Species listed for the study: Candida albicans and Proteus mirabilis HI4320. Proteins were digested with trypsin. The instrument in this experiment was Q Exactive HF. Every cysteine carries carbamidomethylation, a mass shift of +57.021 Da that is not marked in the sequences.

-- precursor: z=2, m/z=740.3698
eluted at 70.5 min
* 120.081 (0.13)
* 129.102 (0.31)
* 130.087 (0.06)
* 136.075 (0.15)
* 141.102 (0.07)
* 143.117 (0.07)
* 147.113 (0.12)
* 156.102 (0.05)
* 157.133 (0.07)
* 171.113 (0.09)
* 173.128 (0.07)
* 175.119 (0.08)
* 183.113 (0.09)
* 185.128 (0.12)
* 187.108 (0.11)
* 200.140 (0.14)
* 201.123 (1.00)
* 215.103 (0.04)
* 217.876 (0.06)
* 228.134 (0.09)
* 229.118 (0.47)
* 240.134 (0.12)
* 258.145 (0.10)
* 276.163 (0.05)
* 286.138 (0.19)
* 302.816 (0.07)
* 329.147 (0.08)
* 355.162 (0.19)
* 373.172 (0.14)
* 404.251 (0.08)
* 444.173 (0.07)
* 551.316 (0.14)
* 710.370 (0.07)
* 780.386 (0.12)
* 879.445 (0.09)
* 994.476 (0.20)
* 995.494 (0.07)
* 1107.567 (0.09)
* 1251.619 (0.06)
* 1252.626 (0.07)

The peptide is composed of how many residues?
Number of residues: 13.

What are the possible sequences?
#1 DLGSIDVNDFKEK - 0.99

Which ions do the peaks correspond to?
y(1) = 147.113, y(3) = 404.251, y(4) = 551.316, y(6) = 780.386, y(7) = 879.445, y(8) = 994.476, y(9) = 1107.567, y(11) = 1251.619, b(2) = 229.118, b(3) = 286.138, b(4) = 373.172, y(1)-18 = 129.102, y(1)-17 = 130.087, b(4)-18 = 355.162, a(2) = 201.123, a(3) = 258.145, internal LG-28 = 143.117, internal LG = 171.113, internal DV-28 = 187.108, internal DV = 215.103, internal DVN = 329.147, internal DVND = 444.173, F immonium = 120.081, y(11) iso1 = 1252.626

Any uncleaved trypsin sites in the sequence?
The enzyme failed to cut after K11, giving a count of 1.